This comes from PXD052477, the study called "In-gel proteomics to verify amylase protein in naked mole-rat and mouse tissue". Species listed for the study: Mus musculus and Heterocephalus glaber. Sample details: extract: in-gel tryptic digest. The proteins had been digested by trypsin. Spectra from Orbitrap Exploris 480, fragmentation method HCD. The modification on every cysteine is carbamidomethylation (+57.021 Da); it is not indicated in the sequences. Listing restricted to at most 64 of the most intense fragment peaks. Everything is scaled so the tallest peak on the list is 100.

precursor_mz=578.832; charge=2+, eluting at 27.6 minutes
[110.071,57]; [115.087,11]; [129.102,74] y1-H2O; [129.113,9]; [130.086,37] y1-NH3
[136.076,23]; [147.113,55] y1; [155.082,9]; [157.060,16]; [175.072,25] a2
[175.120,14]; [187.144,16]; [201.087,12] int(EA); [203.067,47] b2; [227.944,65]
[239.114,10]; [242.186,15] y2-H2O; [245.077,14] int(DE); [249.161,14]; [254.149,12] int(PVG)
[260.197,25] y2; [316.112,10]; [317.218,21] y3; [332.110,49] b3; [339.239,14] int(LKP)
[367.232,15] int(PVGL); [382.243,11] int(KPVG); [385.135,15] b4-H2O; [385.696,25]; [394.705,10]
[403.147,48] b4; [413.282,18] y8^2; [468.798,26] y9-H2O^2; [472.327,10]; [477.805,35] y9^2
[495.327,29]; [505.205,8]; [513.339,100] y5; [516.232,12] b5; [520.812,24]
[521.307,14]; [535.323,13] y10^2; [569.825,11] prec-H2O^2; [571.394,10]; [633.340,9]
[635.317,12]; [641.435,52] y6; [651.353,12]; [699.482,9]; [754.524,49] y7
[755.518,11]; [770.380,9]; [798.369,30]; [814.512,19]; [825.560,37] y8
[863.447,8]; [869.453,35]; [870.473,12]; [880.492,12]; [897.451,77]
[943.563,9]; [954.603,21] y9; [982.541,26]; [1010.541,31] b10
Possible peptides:
  SDEALKPVGLK [0.99]
Modifications: none
Formula: C51H89N13O17
Theoretical neutral mass: 1155.6499 Da
Explained intensity: 57%